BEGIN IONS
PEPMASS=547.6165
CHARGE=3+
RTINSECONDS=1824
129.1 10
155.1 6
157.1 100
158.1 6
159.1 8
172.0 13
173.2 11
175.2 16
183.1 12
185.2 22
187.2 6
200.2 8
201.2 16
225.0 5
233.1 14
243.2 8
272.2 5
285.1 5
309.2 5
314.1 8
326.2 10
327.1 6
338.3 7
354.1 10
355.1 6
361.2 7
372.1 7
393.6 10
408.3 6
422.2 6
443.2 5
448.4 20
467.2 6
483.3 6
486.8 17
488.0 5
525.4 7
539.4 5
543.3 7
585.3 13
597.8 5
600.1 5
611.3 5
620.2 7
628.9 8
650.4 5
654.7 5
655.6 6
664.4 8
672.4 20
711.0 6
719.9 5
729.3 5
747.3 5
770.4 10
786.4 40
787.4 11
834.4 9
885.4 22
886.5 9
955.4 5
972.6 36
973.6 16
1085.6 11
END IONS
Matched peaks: 157.1 -> a2 or y1-18, 175.2 -> y1, 185.2 -> b2, 314.1 -> b3, 361.2 -> y3, 448.4 -> y4, 486.8 -> y9^2+, 543.3 -> y10^2+, 585.3 -> y5, 628.9 -> y12^2+, 664.4 -> y13^2+, 672.4 -> y6, 719.9 -> y14-18^2+, 786.4 -> y7, 787.4 -> y7 13C, 885.4 -> y8, 886.5 -> y8 13C, 972.6 -> y9, 973.6 -> y9 13C, 1085.6 -> y10
Candidate sequences:
1) AIEAGNLSVNSHSSVR, probability 0.99
Mods: none
Calculated monoisotopic mass: 1639.8278 Da
Precursor error: -0.1 ppm
Backbone bonds with an ion: 12 of 15
Taxon: Mycolicibacterium smegmatis
Neutral mass: 1639.828 Da

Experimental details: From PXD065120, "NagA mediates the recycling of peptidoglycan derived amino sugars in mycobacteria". The sample analysed here came from Mycolicibacterium smegmatis. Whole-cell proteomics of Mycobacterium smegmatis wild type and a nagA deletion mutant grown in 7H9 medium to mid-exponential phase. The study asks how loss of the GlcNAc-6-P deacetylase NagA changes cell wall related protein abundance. Recorded for this sample: material: whole cells; medium: Middlebrook 7H9; time: mid-exponential phase (OD600 0.8); genotype: wild type. The peptides result from digestion with trypsin. Measured on Orbitrap Fusion. Fragment masses are of low resolution, good to about 0.5 m/z.